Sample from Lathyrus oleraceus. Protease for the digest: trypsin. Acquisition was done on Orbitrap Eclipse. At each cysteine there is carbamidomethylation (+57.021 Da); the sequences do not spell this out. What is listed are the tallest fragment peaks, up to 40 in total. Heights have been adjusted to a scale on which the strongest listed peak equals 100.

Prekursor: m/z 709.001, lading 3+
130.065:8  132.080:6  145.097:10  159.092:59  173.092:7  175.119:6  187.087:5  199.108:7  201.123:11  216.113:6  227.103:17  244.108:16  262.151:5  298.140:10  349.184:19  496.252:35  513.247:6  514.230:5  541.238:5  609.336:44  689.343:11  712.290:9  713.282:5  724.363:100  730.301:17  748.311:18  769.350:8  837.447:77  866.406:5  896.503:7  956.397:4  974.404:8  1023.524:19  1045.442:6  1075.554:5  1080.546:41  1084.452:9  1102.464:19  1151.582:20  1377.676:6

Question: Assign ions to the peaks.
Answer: {"y1": 175.12, "y2": 262.15, "y3": 349.18, "y4": 496.25, "y5": 609.34, "y6": 724.36, "y7": 837.45, "y8": 1023.52, "y9": 1080.55, "y10": 1151.58, "y12": 1377.68, "y12^2": 689.34, "b2": 173.09, "b8": 748.31, "b10": 974.40, "b11": 1045.44, "b12": 1102.46, "b6-H2O": 514.23, "b8-H2O": 730.30, "b10-H2O": 956.40, "b12-H2O": 1084.45, "a2": 145.10, "internal EP-CO": 199.11, "internal GW-CO": 216.11, "internal EP": 227.10, "internal GW": 244.11, "internal PEA": 298.14, "internal PEAGW": 541.24, "W immonium": 159.09}

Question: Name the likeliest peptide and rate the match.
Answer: TASQGSSEPEAGWLDLFSSR
Match probability: 99%
Alternatives: nothing close

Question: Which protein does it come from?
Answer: Major facilitator superfamily (MFS) profile domain-containing protein (KIW84_012097, A0A9D5BGL9, Pisum sativum), residues 326 to 345.

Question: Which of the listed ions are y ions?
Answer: y1, y2, y3, y4, y5, y6, y7, y8, y9, y10 and y12.